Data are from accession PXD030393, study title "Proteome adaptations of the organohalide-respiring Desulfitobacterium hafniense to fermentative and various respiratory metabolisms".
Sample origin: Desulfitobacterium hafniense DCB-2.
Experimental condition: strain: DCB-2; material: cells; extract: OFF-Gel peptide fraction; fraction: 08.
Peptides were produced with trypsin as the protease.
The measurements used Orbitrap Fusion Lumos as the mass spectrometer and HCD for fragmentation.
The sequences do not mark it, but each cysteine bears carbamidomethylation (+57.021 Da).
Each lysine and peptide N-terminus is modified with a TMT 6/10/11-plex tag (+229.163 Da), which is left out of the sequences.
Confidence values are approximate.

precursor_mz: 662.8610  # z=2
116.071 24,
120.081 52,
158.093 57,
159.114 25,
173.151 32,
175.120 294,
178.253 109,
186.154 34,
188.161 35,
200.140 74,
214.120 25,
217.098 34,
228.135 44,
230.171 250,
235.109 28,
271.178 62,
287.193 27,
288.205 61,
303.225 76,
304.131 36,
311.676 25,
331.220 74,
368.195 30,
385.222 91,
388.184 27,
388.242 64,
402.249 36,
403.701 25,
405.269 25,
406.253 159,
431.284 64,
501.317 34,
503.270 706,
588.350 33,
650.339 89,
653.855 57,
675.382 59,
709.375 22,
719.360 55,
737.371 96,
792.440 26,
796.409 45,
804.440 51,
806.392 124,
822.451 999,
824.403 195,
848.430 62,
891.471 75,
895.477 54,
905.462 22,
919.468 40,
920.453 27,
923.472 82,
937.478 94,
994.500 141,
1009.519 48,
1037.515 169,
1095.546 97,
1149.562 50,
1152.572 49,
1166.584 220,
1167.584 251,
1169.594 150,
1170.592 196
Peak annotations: 175.120 y1 +R | 288.205 y2 +I | 402.249 y3 +N | 501.317 y4 +V | 588.350 y5 +S | 675.382 y6 +S | 822.451 y7 +F | 937.478 y8 +D | 994.500 y9 +G | 331.220 b1 +T | 388.242 b2 +G | 503.270 b3 +D | 650.339 b4 +F | 737.371 b5 +S | 824.403 b6 +S | 923.472 b7 +V | 1037.515 b8 +N | 158.093 y1-NH3 | 271.178 y2-NH3 | 385.222 y3-NH3 | 804.440 y7-H2O | 919.468 y8-H2O | 920.453 y8-NH3 | 719.360 b5-H2O | 806.392 b6-H2O | 905.462 b7-H2O | 303.225 a1 | 709.375 a5 | 796.409 a6 | 895.477 a7 | 1009.519 a8 | 653.855 precursor-H2O^2 | 200.140 NI-CO internal | 214.120 VN internal | 217.098 FS-H2O internal | 228.135 NI internal | 235.109 FS internal | 388.184 SSVN internal | 120.081 imm F | 230.171 whole tag
Peptide call: TGDFSSVNIR
Conf.: firm
PTMs: only the fixed ones
Chemical formula: C54[13C]4H94N15[15N]O19
Calculated mass: 1323.6986 Da
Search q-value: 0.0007
Measured neutral mass: 1323.707 Da